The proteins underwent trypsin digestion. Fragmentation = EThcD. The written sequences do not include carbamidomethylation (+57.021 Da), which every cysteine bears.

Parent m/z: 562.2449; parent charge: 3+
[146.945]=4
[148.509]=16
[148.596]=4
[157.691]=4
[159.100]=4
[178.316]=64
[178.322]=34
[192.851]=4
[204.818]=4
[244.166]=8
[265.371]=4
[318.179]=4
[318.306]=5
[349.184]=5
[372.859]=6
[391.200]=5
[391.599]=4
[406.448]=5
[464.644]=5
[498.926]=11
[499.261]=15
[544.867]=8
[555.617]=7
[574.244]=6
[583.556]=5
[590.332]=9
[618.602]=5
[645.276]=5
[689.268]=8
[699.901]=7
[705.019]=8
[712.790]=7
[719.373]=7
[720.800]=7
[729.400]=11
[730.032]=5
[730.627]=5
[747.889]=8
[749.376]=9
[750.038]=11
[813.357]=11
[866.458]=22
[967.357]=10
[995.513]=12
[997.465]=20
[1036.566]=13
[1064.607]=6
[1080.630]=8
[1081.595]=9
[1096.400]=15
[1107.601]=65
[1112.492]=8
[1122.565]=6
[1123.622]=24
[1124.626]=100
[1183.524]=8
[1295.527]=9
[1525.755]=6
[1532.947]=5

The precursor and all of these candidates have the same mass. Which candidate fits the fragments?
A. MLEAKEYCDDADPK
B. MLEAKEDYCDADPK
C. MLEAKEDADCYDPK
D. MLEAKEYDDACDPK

The answer is D, MLEAKEYDDACDPK. Matched b, y, c and z fragment ions: 9 for A, 11 for B, 9 for C and 14 for D.

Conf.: near certain, 99%
Peaks accounted for: 244.166 is y(2), 391.200 is c(3), 574.244 is z(5), 590.332 is c(5), 689.268 is z(6), 712.790 is z(12)^2, 719.373 is c(6), 720.800 is y(12)^2, 967.357 is z(8), 997.465 is c(8), 1096.400 is z(9), 1112.492 is c(9), 1183.524 is c(10), 1295.527 is z(11)